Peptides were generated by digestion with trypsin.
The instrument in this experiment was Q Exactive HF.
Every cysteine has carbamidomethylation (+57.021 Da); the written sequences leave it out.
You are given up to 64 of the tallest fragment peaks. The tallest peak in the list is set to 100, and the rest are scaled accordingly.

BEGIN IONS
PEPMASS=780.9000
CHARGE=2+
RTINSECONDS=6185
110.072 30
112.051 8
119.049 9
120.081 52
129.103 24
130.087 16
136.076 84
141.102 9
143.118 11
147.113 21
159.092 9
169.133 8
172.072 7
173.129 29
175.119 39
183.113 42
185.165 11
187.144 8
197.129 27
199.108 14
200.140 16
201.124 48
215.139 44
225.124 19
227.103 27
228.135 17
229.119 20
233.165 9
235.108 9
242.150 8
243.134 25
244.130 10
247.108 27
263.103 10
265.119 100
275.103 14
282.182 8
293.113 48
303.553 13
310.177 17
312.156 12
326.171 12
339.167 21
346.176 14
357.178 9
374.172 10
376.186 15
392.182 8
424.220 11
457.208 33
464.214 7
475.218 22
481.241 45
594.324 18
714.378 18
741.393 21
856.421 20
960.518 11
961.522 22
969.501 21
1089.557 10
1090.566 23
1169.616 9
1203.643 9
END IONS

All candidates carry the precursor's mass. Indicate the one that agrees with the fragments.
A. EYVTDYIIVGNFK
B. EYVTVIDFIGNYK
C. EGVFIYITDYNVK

The answer is B. Matching the b and y ions to the spectrum gives 4 for A, 11 for B and 1 for C.

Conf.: secure, 99%
Fragment assignments:
120.081 imm. F
129.103 y1-H2O
130.087 y1-NH3
136.076 imm. Y
147.113 y1
172.072 int. GN
173.129 int. VT-CO
183.113 int. VT-H2O
201.124 int. VT
229.119 int. ID
235.108 int. DF-CO
263.103 int. DF
265.119 a2
275.103 b2-H2O
293.113 b2
310.177 y2
374.172 b3-H2O
376.186 int. IDF
392.182 b3
424.220 y3
464.214 y4-NH3
475.218 b4-H2O
481.241 y4
594.324 y5
741.393 y6
856.421 y7
969.501 y8
1169.616 y10